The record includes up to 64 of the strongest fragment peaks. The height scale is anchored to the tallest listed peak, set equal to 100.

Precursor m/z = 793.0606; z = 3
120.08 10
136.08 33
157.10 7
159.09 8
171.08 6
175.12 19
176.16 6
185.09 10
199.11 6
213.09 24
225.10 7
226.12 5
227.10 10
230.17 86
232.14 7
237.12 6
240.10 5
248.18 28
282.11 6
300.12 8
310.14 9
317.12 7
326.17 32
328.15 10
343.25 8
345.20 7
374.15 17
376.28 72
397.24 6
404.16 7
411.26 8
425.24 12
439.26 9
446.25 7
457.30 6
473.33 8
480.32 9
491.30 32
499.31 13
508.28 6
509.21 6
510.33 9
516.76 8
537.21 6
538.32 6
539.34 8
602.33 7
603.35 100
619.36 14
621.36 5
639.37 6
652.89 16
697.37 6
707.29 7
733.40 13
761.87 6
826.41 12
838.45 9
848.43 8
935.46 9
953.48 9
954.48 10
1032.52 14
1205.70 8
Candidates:
1) LPDLVTPETYTDPSDNQDK[+229.1629] (prob. 0.99)
Mods: a TMT 6/10/11-plex tag on K19 | Elemental formula: C100[13C]4H162N23[15N]O39 | Calculated monoisotopic mass: 2376.1536 Da | Precursor error: +2.7 ppm | Intensity explained: 48% | Backbone bonds with an ion: 11 of 18 | Observed mass: 2376.160 Da | Order not shown by the fragments: L1-D3, P7-D12
Assignments:
  136.08 immonium Y
  230.17 whole tag
  282.11 int(DPS-H2O)
  300.12 int(DPS)
  310.14 int(TPE-H2O)
  326.17 b3+
  328.15 int(TPE)
  376.28 y1+
  411.26 a4+
  425.24 int(PDLV)
  439.26 b4+
  491.30 y2+
  510.33 a5+
  516.76 y7++
  538.32 b5+
  602.33 y3-NH3+
  619.36 y3+
  621.36 b6-H2O+
  639.37 b6+
  707.29 int(PETYTD)
  733.40 y4+
  848.43 y5+
  935.46 y6+
  1032.52 y7+

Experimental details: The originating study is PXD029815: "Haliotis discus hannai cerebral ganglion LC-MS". The sample material stems from Haliotis discus hannai. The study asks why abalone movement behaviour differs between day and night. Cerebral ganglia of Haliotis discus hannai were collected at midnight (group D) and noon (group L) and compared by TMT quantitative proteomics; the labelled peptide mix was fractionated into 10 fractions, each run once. The sample: run type: fraction series; material: cerebral ganglion; time of day: 00:00 (group D) and 12:00 (group L) mixed in TMT set. Digested with trypsin. The measurements used LTQ FT as the mass spectrometer and HCD for fragmentation.